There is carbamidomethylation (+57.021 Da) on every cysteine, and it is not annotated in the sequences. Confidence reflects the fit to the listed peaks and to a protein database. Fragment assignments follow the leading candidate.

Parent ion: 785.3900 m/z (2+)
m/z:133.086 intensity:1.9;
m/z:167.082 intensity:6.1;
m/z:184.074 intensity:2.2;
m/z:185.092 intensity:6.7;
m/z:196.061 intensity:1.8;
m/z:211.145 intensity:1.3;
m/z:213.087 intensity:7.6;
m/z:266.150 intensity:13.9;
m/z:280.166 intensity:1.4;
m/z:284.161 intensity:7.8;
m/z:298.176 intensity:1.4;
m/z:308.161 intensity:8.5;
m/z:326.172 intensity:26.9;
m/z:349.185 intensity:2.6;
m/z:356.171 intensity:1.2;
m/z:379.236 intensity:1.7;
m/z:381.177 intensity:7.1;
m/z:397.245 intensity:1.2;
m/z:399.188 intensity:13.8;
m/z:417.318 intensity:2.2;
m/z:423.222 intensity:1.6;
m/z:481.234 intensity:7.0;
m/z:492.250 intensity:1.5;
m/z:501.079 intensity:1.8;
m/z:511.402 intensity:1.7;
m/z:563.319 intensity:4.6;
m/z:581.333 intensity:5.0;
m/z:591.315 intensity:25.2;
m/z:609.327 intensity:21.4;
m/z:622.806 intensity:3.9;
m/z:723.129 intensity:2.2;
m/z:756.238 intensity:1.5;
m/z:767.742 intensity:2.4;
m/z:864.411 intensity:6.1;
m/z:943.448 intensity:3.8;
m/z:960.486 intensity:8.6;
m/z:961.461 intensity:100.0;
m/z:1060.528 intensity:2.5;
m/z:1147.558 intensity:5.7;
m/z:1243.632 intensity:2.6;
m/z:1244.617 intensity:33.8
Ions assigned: 349.185: y3, 864.411: y8, 961.461: y9, 481.234: y9++, 1060.528: y10, 1147.558: y11, 1244.617: y12, 622.806: y12++, 213.087: b2, 326.172: b3, 423.222: b4, 609.327: b6, 943.448: y9-H2O, 308.161: b3-H2O, 492.250: b5-H2O, 591.315: b6-H2O, 185.092: a2, 298.176: a3, 581.333: a6, 211.145: int(PL), 266.150: int(PSV-H2O), 284.161: int(PSV), 397.245: int(LPSV)
Putative IDs: {"DPLPSVPPTTTN[Deamidated]SSR": "almost certain, 99%"}
PTMs: deamidation on N12 | Molecular formula: C66H108N18O26 | Calculated monoisotopic mass: 1568.7682 Da | Precursor error: -1.8 ppm | Share of listed intensity explained: 82% | Backbone bonds with an ion: 7 of 14 | Protein: Mucin-20 (MUC20, Q8N307) | Stretches of unproven order: D1-P2, P8-N12, S13-R15

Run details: In terms of species, the sample is from Homo sapiens. Digest: trypsin. Fragment ions were generated by HCD.